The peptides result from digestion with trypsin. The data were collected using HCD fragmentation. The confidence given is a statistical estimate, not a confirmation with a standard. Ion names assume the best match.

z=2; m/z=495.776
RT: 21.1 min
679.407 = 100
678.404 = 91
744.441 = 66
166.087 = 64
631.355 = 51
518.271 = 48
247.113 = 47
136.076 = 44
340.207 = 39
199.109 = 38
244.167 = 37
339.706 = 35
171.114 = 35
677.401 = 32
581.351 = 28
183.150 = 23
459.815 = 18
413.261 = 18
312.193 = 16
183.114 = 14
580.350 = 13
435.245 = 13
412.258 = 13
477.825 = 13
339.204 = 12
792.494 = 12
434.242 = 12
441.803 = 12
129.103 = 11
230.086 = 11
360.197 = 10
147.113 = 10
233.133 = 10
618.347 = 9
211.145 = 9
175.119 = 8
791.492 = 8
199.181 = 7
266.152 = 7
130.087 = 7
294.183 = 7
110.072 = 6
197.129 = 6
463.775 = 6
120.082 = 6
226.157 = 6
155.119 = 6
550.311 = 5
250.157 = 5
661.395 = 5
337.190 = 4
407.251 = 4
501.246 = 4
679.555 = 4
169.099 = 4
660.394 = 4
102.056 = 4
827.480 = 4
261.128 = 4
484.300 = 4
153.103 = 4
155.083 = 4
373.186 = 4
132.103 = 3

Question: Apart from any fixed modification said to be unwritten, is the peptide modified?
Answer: Yes. On the peptide: oxidation on M2.

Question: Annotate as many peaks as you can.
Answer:
y1: 175.12
b2-CH4SO: 183.11
b2: 247.11
b3: 360.20
y3-NH3: 373.19
precursor-CH4SO²⁺: 463.78
y5-NH3: 501.25
y5: 518.27
y6: 631.36
y7: 744.44
y8-CH4SO: 827.48

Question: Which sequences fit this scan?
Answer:
1. VM(ox)IIGATNR - 99%

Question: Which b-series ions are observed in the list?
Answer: b2 and b3.

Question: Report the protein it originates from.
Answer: Outer mitochondrial transmembrane helix translocase (MSP1, P28737), residues 229 to 237.

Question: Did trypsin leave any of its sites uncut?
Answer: It has none.

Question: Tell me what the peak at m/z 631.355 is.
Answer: The ion y6 accounts for m/z 631.355: the last 6 residues (IGATNR), charge 1+.